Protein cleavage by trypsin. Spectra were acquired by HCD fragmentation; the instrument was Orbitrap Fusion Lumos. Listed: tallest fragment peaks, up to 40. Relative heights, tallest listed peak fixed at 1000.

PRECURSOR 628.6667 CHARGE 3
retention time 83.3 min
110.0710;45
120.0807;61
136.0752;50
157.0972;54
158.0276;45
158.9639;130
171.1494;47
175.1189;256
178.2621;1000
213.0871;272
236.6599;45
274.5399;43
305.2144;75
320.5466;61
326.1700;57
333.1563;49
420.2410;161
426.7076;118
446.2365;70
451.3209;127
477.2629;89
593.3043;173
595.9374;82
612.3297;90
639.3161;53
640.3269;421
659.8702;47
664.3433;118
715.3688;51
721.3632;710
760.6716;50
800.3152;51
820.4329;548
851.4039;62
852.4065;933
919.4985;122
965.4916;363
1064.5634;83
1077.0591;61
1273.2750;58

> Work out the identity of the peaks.
imm(F): 120.08
imm(Y): 136.08
internal-VG: 157.10
y1: 175.12
internal-PD: 213.09
tag ion: 305.21
internal-PDL: 326.17
internal-GAFG: 333.16
b1: 420.24
y4: 446.24
b2: 477.26
y5: 593.30
a3: 612.33
b3: 640.33
y6: 664.34
y7: 721.36
y8: 820.43
b5: 852.41
y9: 919.50
b6: 965.49
b7: 1064.56

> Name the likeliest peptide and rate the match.
* [TMTpro]-N[Deamidated]GYPDLVVGAFGVDR (firm, 99%)

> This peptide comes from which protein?
Integrin alpha-V (Itgav, P43406), residues 447 to 461.

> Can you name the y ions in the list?
y1, y4, y5, y6, y7, y8 and y9.

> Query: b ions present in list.
b1, b2, b3, b5, b6 and b7.